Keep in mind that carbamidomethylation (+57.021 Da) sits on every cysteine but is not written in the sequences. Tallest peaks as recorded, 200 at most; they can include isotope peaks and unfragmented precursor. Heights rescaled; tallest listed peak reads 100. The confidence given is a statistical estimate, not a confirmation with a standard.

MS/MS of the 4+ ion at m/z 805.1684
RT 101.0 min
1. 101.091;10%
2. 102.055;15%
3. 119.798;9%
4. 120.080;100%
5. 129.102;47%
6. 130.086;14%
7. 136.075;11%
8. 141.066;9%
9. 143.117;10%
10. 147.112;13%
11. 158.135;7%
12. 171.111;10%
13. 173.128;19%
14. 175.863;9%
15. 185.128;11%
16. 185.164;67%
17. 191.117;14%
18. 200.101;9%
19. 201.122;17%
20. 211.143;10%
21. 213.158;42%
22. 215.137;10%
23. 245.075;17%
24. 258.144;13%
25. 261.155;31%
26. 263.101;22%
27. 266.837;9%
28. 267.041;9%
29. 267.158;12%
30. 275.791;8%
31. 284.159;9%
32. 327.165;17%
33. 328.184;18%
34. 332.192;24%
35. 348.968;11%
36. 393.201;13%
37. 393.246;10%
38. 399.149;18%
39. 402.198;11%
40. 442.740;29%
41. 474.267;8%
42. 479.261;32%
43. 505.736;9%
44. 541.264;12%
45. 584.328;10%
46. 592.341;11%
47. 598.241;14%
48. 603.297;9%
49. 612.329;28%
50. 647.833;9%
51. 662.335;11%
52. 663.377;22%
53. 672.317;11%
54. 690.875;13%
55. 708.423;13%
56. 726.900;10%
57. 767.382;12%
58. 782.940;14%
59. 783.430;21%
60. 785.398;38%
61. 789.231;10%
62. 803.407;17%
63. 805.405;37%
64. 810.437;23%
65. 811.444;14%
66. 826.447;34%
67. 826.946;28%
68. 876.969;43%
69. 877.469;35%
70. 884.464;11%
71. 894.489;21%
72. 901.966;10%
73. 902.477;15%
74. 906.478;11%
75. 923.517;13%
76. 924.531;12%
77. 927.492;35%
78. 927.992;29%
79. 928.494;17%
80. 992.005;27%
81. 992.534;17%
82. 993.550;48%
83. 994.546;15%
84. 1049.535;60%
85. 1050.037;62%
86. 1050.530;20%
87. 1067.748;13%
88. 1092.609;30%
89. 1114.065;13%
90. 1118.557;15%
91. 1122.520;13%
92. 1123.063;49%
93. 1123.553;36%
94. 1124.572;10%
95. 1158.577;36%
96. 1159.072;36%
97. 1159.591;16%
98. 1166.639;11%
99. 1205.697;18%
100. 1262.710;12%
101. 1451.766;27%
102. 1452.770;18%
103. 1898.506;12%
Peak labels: 147.112 [y_1+]; 261.155 [y_3+]; 332.192 [y_4+]; 479.261 [y_5+]; 592.341 [y_6+]; 663.377 [y_7+]; 810.437 [y_8+]; 923.517 [y_9+]; 1166.639 [y_11+]; 690.875 [y_13++]; 1451.766 [y_14+]; 782.940 [y_15++]; 826.447 [y_16++]; 876.969 [y_17++]; 927.492 [y_18++]; 992.005 [y_19++]; 1049.535 [y_20++]; 1123.063 [y_21++]; 1158.577 [y_22++]; 213.158 [b_2+]; 328.184 [b_3+]; 803.407 [b_8+]; 902.477 [b_9+]; 129.102 [y_1-H2O+]; 130.086 [y_1-NH3+]; 1114.065 [y_21-H2O++]; 785.398 [b_8-H2O+]; 884.464 [b_9-H2O+]; 185.164 [a_2+]; 143.117 [internal VA-CO]; 171.111 [internal VA]; 173.128 [internal SL-CO]; 185.128 [internal IA]; 201.122 [internal SL]; 215.137 [internal LT]; 245.075 [internal DE]; 263.101 [internal FD]; 102.055 [imm. E]; 120.080 [imm. F]; 811.444 [y_8+ iso1]; 826.946 [y_16++ iso1]; 877.469 [y_17++ iso1]; 927.992 [y_18++ iso1]; 928.494 [y_18++ iso2]; 1050.037 [y_20++ iso1]; 1050.530 [y_20++ iso2]; 1159.072 [y_22++ iso1]; 1452.770 [y_14+ iso1]
Rank 1: VLDSSSLTVAFDETTSIADVDKLFAIFAGGK
How sure: 99%
Chemical formula: C145H229N33O49 | Precursor error: +0.1 ppm | Protein: Glycine cleavage system P protein (AXG93_1062s1130, A0A176W5Y8) | Location: 488-518 | Measured neutral mass: 3216.644 Da | Residues the ladder does not order: V1-L2, S4-T8, D19-V20, D21-K22

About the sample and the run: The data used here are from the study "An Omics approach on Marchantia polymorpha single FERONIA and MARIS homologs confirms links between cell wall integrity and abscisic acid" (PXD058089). The specimen is from Marchantia polymorpha. The sample: run type: fraction series; material: thallus with rhizoids; pooled conditions: Tak-1, Tak-2, Mpfer-1, Mpmri-1; extract: strong cation exchange fractionation; fraction: SCX fraction 8. Digestion protease: trypsin. Acquisition: HCD on Q Exactive Plus.